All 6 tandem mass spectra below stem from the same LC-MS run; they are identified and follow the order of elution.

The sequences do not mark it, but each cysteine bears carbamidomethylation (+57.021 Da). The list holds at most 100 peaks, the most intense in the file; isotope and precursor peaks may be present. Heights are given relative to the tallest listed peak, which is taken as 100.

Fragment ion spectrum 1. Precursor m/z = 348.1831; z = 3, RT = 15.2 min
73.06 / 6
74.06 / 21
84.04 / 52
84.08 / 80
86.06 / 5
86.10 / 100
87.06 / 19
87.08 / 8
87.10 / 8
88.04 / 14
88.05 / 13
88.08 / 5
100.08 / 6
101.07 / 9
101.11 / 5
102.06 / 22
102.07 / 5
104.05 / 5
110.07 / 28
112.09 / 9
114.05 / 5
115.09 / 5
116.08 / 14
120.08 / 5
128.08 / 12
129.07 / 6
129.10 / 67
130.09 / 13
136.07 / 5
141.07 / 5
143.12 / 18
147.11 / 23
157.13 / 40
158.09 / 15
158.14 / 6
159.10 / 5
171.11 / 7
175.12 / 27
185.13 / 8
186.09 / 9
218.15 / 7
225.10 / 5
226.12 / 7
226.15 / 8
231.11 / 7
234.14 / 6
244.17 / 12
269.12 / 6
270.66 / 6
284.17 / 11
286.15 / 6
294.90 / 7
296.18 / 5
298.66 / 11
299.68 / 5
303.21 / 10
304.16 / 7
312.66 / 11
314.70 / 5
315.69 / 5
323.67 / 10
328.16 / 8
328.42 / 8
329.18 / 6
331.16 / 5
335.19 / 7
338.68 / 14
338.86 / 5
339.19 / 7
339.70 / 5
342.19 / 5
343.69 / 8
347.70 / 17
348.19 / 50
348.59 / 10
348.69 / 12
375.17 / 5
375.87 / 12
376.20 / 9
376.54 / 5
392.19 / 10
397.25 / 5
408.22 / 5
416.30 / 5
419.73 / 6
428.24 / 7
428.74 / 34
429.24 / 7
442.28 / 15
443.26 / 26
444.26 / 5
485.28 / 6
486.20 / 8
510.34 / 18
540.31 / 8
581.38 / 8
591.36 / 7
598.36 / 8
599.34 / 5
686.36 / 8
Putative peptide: KMDQPPQAK
Chance of being right: 90%
Source protein: Heat shock 70 kDa protein 4 (HSPA4, P34932)
Protein positions: 560-568
Organism: Homo sapiens
Peaks accounted for: y1^2+ = 74.06, Imm-Q-17 = 84.04, Imm-K-17 = 84.08, Imm-D = 88.04, Imm-Q = 101.07, a1 = 101.11, Imm-M = 104.05, y1-18 = 129.10, y1-17 = 130.09, y1 = 147.11, y2 = 218.15, y5^2+ = 270.66, y3-17 = 329.18, b3 = 375.17, y4 = 443.26, b4-17 = 486.20, y5 = 540.31

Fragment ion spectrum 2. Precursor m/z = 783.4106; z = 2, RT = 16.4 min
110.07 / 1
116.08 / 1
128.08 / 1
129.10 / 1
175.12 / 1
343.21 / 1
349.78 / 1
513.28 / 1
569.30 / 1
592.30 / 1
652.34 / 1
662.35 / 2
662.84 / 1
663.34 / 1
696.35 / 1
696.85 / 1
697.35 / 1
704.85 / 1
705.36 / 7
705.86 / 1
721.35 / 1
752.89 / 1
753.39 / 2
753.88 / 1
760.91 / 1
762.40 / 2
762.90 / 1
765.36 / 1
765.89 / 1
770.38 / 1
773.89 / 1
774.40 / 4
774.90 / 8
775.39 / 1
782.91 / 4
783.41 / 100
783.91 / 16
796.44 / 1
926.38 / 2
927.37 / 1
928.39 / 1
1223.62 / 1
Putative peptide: LENRQEARPEPAR
Chance of being right: 99%
Source protein: Double-stranded RNA-specific adenosine deaminase (ADAR, P55265)
Protein positions: 419-431
Organism: Homo sapiens
Peaks accounted for: y1 = 175.12, y3 = 343.21, b4 = 513.28, y5 = 569.30, y11^2+ = 662.35, y11^2+ isotope = 662.84, b12^2+ = 696.35, b6 = 770.38, precursor-18^2+ = 774.40, precursor-17^2+ = 774.90, precursor-17^2+ isotope = 775.39, precursor^2+ = 783.41, precursor^2+ isotope = 783.91, y7 = 796.44, b10 = 1223.62

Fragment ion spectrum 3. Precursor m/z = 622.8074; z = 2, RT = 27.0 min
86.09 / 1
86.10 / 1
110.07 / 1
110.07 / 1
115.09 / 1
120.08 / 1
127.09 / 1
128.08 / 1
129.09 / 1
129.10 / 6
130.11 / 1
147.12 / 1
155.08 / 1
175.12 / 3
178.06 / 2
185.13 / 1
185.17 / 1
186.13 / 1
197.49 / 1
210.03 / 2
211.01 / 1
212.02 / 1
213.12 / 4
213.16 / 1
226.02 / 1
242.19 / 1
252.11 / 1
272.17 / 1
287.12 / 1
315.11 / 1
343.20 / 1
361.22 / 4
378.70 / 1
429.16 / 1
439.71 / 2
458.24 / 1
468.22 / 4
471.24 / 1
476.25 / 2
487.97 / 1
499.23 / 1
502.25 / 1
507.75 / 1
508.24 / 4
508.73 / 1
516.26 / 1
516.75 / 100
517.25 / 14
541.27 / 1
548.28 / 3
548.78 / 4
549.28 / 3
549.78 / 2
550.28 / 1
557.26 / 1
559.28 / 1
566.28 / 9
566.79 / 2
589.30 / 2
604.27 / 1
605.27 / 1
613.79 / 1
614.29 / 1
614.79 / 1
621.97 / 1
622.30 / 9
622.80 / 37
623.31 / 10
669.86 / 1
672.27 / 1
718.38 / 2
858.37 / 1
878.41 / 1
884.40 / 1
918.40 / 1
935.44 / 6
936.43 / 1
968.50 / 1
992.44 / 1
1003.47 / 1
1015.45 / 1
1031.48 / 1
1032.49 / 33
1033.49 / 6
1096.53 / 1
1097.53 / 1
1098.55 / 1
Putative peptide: [Acetyl]-AVPGCNKDSVR
Chance of being right: 99%
Source protein: Protein SREK1IP1 (SREK1IP1, Q8N9Q2)
Protein positions: 2-12
Organism: Homo sapiens
Peaks accounted for: a2 = 185.13, b2 = 213.12, int. PGC = 315.11, y3 = 361.22, int. PGCN = 429.16, y7^2+ = 439.71, y4-18 = 458.24, y8^2+ = 468.22, y4 = 476.25, y9-18^2+ = 507.75, y9-17^2+ = 508.24, y9-17^2+ isotope = 508.73, y9^2+ = 516.75, y9^2+ isotope = 517.25, y10^2+ = 566.28, y10^2+ isotope = 566.79, precursor^2+ = 622.80, precursor^2+ isotope = 623.31, int. PGCNKD = 672.27, y6 = 718.38, y7 = 878.41, b8 = 884.40, y8-17 = 918.40, y8 = 935.44, y8 isotope = 936.43, y9 = 1032.49, y9 isotope = 1033.49

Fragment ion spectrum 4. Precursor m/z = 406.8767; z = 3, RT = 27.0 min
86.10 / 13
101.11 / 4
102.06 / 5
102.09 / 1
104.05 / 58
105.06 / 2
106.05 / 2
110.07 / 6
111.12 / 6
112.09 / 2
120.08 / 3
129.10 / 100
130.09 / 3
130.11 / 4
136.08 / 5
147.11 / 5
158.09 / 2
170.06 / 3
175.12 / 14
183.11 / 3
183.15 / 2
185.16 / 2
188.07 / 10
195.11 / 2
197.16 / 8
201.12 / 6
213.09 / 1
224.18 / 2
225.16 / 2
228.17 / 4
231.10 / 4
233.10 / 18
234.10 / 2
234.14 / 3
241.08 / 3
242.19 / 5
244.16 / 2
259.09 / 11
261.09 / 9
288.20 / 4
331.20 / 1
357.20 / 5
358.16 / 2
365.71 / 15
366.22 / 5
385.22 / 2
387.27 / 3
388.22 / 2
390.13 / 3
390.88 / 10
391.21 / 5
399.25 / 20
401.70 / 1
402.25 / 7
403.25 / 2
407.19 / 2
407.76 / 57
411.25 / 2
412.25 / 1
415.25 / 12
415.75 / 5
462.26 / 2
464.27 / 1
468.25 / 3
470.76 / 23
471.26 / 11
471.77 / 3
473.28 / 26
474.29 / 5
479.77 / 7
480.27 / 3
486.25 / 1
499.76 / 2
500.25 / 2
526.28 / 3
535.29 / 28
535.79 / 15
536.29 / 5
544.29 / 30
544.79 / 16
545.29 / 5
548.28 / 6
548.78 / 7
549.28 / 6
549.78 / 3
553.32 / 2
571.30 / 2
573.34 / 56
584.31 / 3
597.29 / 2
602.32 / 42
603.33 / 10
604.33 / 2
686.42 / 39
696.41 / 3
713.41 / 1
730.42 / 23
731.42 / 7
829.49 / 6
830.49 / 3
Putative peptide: MEEVKEANIR
Chance of being right: 99%
Source protein: Poly [ADP-ribose] polymerase 1 (PARP1, P09874)
Protein positions: 443-452
Organism: Homo sapiens
Peaks accounted for: Imm-L/I = 86.10, Imm-K = 101.11, Imm-E = 102.06, Imm-M = 104.05, Imm-M isotope = 105.06, Imm-R-17 = 112.09, y1-17 = 158.09, y1 = 175.12, int. VK = 228.17, int. EE-28 = 231.10, a2 = 233.10, a2 isotope = 234.10, int. EE-18 = 241.08, int. EE = 259.09, b2 = 261.09, y2 = 288.20, y6-17^2+ = 357.20, int. EEV = 358.16, y6^2+ = 365.71, y6^2+ isotope = 366.22, y3-17 = 385.22, b3 = 390.13, y3 = 402.25, y3 isotope = 403.25, y7^2+ = 415.25, y7^2+ isotope = 415.75, y8-18^2+ = 470.76, y8-18^2+ isotope = 471.26, y8-18^2+ 2nd isotope = 471.77, y4 = 473.28, y4 isotope = 474.29, y8^2+ = 479.77, y8^2+ isotope = 480.27, int. EEVK = 486.25, y9-18^2+ = 535.29, y9-18^2+ isotope = 535.79, y9-18^2+ 2nd isotope = 536.29, y9^2+ = 544.29, y9^2+ isotope = 544.79, y9^2+ 2nd isotope = 545.29, y5-18 = 584.31, y5 = 602.32, y5 isotope = 603.33, y5 2nd isotope = 604.33, y6 = 730.42, y6 isotope = 731.42, y7 = 829.49, y7 isotope = 830.49

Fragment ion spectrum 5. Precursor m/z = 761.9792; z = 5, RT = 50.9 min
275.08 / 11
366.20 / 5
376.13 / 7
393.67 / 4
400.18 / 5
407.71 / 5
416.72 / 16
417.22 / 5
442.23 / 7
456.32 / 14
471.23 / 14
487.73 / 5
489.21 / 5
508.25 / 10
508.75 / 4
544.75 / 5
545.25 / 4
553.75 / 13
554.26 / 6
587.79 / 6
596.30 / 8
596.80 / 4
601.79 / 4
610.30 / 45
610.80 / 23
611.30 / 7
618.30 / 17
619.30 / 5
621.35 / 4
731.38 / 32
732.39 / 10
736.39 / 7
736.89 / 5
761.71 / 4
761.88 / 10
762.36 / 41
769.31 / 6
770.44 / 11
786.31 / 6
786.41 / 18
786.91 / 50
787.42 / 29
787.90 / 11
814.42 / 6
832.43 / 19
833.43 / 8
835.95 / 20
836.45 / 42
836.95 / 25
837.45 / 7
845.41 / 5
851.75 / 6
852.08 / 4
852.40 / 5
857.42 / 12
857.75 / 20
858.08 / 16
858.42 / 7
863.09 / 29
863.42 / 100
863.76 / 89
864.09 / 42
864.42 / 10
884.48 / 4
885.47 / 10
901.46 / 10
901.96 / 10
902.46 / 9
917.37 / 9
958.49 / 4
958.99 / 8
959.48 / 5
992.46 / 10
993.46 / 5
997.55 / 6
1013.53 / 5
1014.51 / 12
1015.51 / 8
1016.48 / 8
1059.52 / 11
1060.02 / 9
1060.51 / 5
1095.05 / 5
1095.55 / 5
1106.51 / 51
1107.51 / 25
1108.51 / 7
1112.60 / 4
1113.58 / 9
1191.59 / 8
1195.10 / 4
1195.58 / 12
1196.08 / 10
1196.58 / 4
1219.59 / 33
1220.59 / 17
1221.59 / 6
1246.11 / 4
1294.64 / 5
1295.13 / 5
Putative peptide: RNAEFLTCNIPTSNASNNMVTTEKVENGQEPVIK
Chance of being right: 99%
Source protein: Double-stranded RNA-specific adenosine deaminase (ADAR, P55265)
Protein positions: 385-418
Organism: Homo sapiens
Peaks accounted for: int. CN = 275.08, b6^2+ = 366.20, int. TCN = 376.13, int. PTSN = 400.18, b7-18^2+ = 407.71, b7^2+ = 416.72, b7^2+ isotope = 417.22, y4 = 456.32, b4 = 471.23, b8-18^2+ = 487.73, int. LTCN = 489.21, b9-18^2+ = 544.75, b9-17^2+ = 545.25, b9^2+ = 553.75, b9^2+ isotope = 554.26, b10-17^2+ = 601.79, b10^2+ = 610.30, b10^2+ isotope = 610.80, b10^2+ 2nd isotope = 611.30, b5 = 618.30, b5 isotope = 619.30, b6 = 731.38, b6 isotope = 732.39, y7 = 770.44, y14^2+ = 786.41, b7-18 = 814.42, b7 = 832.43, b7 isotope = 833.43, y15^2+ = 835.95, b15^2+ = 845.41, y24^3+ = 863.09, y8 = 884.48, y16^2+ = 901.46, y16^2+ isotope = 901.96, y16^2+ 2nd isotope = 902.46, y17^2+ = 958.49, y17^2+ isotope = 958.99, b8 = 992.46, b8 isotope = 993.46, y9 = 1013.53, b9 = 1106.51, b9 isotope = 1107.51, b9 2nd isotope = 1108.51, y10 = 1112.60, a10 = 1191.59, y22^2+ = 1195.10, b10 = 1219.59, b10 isotope = 1220.59, b10 2nd isotope = 1221.59

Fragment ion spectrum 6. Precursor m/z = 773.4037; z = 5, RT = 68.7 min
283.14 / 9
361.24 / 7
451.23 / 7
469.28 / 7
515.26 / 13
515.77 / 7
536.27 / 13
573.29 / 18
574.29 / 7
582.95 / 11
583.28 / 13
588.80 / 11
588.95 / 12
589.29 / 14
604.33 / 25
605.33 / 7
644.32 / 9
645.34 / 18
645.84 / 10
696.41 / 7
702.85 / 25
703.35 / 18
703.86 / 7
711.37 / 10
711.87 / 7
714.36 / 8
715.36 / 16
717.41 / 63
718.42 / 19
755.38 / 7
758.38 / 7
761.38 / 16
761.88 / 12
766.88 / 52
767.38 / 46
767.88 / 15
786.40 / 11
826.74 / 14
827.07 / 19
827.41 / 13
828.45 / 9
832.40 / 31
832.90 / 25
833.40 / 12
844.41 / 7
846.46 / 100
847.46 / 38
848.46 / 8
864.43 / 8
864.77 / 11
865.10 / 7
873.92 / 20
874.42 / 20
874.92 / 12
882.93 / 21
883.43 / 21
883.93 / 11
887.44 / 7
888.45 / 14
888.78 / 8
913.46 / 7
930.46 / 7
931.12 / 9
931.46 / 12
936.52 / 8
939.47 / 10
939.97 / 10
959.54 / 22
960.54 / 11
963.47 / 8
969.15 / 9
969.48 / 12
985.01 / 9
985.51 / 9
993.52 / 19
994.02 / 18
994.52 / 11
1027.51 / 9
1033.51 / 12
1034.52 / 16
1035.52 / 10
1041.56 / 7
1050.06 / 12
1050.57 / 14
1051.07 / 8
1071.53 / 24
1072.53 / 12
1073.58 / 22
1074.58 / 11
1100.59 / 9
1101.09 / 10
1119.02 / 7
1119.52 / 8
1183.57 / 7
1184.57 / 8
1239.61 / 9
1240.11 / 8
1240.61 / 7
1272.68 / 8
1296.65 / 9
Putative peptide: AAHEKQHNIFLDQMTIDEDKLIAQNLELNETIK
Chance of being right: 90%
Source protein: Kinesin-like protein KIF11 (KIF11, P52732)
Protein positions: 871-903
Organism: Homo sapiens
Peaks accounted for: y3 = 361.24, b9^2+ = 515.26, b9^2+ isotope = 515.77, b10^2+ = 588.80, b15^3+ = 588.95, b15^3+ isotope = 589.29, y5 = 604.33, y5 isotope = 605.33, b11^2+ = 645.34, b11^2+ isotope = 645.84, b12^2+ = 702.85, b12^2+ isotope = 703.35, b12^2+ 2nd isotope = 703.86, y6 = 717.41, y6 isotope = 718.42, b13-17^2+ = 758.38, b13^2+ = 766.88, b13^2+ isotope = 767.38, b13^2+ 2nd isotope = 767.88, b21^3+ = 826.74, b21^3+ isotope = 827.07, b21^3+ 2nd isotope = 827.41, y7-18 = 828.45, b14^2+ = 832.40, b14^2+ isotope = 832.90, b14^2+ 2nd isotope = 833.40, y7 = 846.46, y7 isotope = 847.46, y7 2nd isotope = 848.46, b22^3+ = 864.43, b22^3+ isotope = 864.77, b22^3+ 2nd isotope = 865.10, b15-18^2+ = 873.92, b15-18^2+ isotope = 874.42, b15-18^2+ 2nd isotope = 874.92, b15^2+ = 882.93, b15^2+ isotope = 883.43, b15^2+ 2nd isotope = 883.93, b16-18^2+ = 930.46, b16^2+ = 939.47, b16^2+ isotope = 939.97, y8 = 959.54, y8 isotope = 960.54, y17-17^2+ = 985.01, y17-17^2+ isotope = 985.51, y17^2+ = 993.52, y17^2+ isotope = 994.02, y17^2+ 2nd isotope = 994.52, y18-17^2+ = 1041.56, y18^2+ = 1050.06, y18^2+ isotope = 1050.57, y18^2+ 2nd isotope = 1051.07, y9 = 1073.58, y9 isotope = 1074.58, y19^2+ = 1100.59, y19^2+ isotope = 1101.09, b19^2+ = 1119.02, b19^2+ isotope = 1119.52, b21^2+ = 1239.61, b21^2+ isotope = 1240.11, b21^2+ 2nd isotope = 1240.61, y11 = 1272.68

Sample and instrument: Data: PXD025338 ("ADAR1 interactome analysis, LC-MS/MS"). Source species: Homo sapiens. Sample conditions: strain: HEK-293T; material: cells. Digest: trypsin. Acquisition details: instrument Q Exactive, fragmentation HCD.